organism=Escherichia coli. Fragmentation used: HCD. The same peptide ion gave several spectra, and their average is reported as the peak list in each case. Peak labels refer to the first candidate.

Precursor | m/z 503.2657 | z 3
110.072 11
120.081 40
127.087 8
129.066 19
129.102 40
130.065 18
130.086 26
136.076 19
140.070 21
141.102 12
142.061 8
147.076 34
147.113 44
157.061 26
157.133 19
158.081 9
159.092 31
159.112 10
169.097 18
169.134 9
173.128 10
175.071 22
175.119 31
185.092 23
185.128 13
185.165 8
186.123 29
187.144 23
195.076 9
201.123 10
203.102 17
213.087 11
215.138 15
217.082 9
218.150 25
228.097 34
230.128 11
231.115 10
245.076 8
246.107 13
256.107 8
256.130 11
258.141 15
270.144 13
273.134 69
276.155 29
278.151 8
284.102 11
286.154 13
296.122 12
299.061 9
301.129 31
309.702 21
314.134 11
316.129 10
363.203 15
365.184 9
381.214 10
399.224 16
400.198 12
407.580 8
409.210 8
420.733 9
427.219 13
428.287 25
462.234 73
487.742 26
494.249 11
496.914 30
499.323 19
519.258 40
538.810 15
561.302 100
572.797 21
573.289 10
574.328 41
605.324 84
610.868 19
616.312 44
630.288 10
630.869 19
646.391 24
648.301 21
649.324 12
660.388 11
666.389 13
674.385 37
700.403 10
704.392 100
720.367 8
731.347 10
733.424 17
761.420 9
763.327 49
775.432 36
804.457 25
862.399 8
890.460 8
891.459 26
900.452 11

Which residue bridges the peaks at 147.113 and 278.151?
The step is 131.038; methionine (M) has residue mass 131.040 and matches it.

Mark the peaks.
147.11 y1, 278.15 y2, 365.18 y3, 462.23 y4, 519.26 y5, 648.30 y6, 763.33 y7, 862.40 y8, 499.32 b4, 646.39 b5, 129.10 y1-H2O, 130.09 y1-NH3, 630.29 y6-H2O, 120.08 immonium F

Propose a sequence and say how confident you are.
VT(+57.02)KIFVDEGPSMK
Est. probability: 99%

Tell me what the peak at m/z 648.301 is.
m/z 648.301 is identified as y6, representing the last 6 residues (EGPSMK), charge 1+.